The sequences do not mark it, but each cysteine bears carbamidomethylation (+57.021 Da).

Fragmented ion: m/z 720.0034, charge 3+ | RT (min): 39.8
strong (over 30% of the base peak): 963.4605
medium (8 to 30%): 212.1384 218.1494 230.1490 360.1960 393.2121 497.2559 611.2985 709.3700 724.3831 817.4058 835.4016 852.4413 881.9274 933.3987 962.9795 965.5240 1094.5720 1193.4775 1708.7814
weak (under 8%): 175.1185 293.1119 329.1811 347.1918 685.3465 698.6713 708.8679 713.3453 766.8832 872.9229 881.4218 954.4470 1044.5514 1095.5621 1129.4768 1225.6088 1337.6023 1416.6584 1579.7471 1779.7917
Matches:
* KM(ox)EGDLNEMEIQLNHANR - 99%
Modified residues: oxidation on M2
Theoretical neutral mass: 2156.9943 Da
Mass error: -2.7 ppm
Matched intensity: 34%
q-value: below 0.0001
Neutral mass: 2156.988 Da
Peaks accounted for: 175.1185: y1; 212.1384: b2-CH4SO; 360.1960: y3; 497.2559: y4; 611.2985: y5; 698.6713: precursor-CH4SO+++; 724.3831: y6; 852.4413: y7; 933.3987: b8; 965.5240: y8; 1094.5720: y9; 1129.4768: b10-CH4SO; 1193.4775: b10; 1225.6088: y10

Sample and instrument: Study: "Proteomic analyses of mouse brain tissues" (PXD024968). Source organism: Mus musculus. Cleaved with trypsin. Which instrument and fragmentation? Q Exactive HF and HCD.